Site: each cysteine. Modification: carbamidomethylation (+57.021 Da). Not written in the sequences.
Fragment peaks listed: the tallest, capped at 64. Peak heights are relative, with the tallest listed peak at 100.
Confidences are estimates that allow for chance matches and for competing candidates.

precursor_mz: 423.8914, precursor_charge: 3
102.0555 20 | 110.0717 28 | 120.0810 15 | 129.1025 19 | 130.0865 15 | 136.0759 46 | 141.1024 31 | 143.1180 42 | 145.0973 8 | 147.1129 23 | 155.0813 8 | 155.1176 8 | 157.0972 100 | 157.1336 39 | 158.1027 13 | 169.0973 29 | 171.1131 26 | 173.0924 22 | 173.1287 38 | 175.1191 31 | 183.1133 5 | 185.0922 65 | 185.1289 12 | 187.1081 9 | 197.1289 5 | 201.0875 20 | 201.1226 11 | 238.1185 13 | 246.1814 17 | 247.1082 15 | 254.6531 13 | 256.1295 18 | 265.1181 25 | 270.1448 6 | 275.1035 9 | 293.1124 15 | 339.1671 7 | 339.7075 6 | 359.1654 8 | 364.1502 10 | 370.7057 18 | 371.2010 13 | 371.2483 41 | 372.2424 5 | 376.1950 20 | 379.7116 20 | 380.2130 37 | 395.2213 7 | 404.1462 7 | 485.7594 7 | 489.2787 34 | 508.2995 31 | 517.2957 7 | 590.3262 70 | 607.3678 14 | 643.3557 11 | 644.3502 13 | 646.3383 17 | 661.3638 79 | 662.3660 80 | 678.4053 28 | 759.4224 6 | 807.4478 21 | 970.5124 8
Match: VAEYEAVHPVR 99%
Modifications: none; Chemical formula: C57H88N16O17; Theoretical neutral mass: 1268.6513 Da; Intensity explained: 23%; Backbone bonds with an ion: 7 of 10; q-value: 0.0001; Protein match: Malonyl-CoA decarboxylase, mitochondrial (mlcd-1, Q20048)
Peak annotations: immonium E 102.0555, immonium H 110.0717, immonium Y 136.0759, a2 143.1180, b2 171.1131, y1 175.1191, y4++ 254.6531, y6++ 339.7075, internal AEY 364.1502, y7-H2O++ 395.2213, y8++ 485.7594, y4 508.2995, y5 607.3678, y6 678.4053, y7 807.4478, y8 970.5124

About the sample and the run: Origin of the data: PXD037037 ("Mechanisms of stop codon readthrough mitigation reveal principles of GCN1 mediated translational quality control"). The study covers Caenorhabditis elegans and Homo sapiens. The digestion used trypsin. The spectra come from Q Exactive HF, and fragmentation was by HCD.